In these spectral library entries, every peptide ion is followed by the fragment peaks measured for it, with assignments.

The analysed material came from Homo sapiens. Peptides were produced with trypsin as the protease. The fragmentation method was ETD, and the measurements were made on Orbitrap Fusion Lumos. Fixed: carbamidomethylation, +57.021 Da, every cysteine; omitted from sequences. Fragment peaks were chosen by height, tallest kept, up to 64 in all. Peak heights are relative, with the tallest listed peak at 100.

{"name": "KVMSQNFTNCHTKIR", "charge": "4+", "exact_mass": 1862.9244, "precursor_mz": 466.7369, "ms2": [[126.225,3],[127.533,4],[128.204,4],[132.176,3],[135.277,5],[136.022,4],[136.444,4],[136.542,4],[137.051,4],[138.849,4],[139.616,4],[141.793,3],[146.128,5,"c1+"],[146.245,4],[147.652,6],[159.100,18,"z1+"],[174.893,4],[178.301,100],[192.986,4],[195.130,4],[201.973,5],[202.594,5],[223.394,4],[223.638,5],[244.383,5],[268.055,5],[313.327,5],[319.696,10,"z5++"],[354.711,14],[376.237,9,"c3+"],[400.279,21,"z3+"],[456.733,17,"z7++"],[463.269,22,"c4+"],[484.295,6],[507.257,10,"z8++"],[507.758,10,"z8++ isotope"],[535.271,6],[551.796,5],[580.791,8,"z9++"],[591.329,18,"c5+"],[637.812,20,"z10++"],[639.395,6,"z5+H+"],[701.842,16,"z11++"],[708.416,6],[733.337,17,"c12++"],[733.838,17,"c12++ isotope"],[764.709,5],[809.479,5],[823.801,5],[853.927,31,"c14++"],[873.392,7],[903.447,9],[953.486,10,"c8+"],[968.612,5],[1067.530,16,"c9+"],[1211.166,6],[1227.560,11,"c10+"],[1275.628,9,"z10+H+"],[1403.692,10,"z11+H+"],[1491.761,7],[1601.841,6],[1785.335,6]]}
ID confidence: 0.99

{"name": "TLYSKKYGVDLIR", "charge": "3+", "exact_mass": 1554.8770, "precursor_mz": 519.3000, "ms2": [[123.980,4],[136.022,4],[149.421,4],[152.252,4],[156.257,4],[159.100,23,"z1+"],[159.580,5],[178.302,100],[179.026,4],[192.136,5],[196.928,6],[202.332,5],[230.262,5],[254.519,5],[272.672,7],[273.446,5],[276.782,5],[321.026,7],[343.197,6],[344.581,5],[385.268,29,"z3+"],[414.667,6],[431.478,6],[440.308,6],[455.148,6],[482.259,7,"c4+"],[500.295,17,"z4+"],[501.639,6],[509.853,5],[516.314,9,"y4+"],[599.365,11,"z5+"],[610.354,17,"c5+"],[653.376,7],[656.385,13,"z6+"],[720.414,7],[738.451,20,"c6+"],[819.447,9,"z7+"],[857.498,7],[889.666,7],[901.514,18,"c7+"],[905.416,9],[905.484,6],[938.933,7],[947.540,14,"z8+"],[958.535,15,"c8+"],[1038.578,10],[1057.604,22,"c9+"],[1075.635,9,"z9+"],[1076.642,12,"z9+H+"],[1164.667,6],[1172.630,28,"c10+"],[1327.744,8],[1398.796,22,"c12+"]]}
ID confidence: 0.99